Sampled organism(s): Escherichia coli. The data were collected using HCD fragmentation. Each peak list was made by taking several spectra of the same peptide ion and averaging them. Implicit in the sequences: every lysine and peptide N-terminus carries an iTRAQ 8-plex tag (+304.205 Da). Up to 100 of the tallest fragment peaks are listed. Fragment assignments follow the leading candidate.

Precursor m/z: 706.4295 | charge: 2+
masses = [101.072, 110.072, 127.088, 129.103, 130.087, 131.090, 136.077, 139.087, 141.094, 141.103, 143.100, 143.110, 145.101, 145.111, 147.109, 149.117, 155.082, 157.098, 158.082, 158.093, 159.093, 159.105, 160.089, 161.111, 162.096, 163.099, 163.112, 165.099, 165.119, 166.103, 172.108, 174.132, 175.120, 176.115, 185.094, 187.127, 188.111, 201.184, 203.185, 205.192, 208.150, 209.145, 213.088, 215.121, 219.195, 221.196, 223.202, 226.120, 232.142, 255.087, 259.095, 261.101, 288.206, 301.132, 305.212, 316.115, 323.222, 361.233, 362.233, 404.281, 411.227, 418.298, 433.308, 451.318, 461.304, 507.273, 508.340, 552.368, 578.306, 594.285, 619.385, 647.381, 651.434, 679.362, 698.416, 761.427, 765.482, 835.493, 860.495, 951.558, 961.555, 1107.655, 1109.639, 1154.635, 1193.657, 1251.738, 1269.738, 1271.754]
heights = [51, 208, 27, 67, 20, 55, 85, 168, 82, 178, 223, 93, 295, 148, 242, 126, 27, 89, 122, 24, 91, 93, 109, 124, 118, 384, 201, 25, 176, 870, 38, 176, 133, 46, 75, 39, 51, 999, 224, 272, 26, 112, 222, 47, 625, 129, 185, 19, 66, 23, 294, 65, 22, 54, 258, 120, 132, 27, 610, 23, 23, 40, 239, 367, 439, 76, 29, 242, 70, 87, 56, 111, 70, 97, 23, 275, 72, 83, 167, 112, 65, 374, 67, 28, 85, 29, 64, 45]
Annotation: 451.318 [y1 +K] | 552.368 [y2 +T] | 651.434 [y3 +V] | 765.482 [y4 +N] | 951.558 [y5 +W] | 362.233 [b1 +G] | 461.304 [b2 +V] | 647.381 [b3 +W] | 761.427 [b4 +N] | 860.495 [b5 +V] | 961.555 [b6 +T] | 433.308 [a2] | 619.385 [a3] | 159.093 [imm W] | 305.212 [intact tag]
Best match: GVWNVTK
Assignment confidence: very strong, 99%
Modifications: only the fixed ones
Chemical formula: C51[13C]14H106N16[15N]2O16
Calculated mass: 1410.8445 Da
Intensity explained: 24%
Protein: Oxidoreductase UcpA (ucpA, P37440)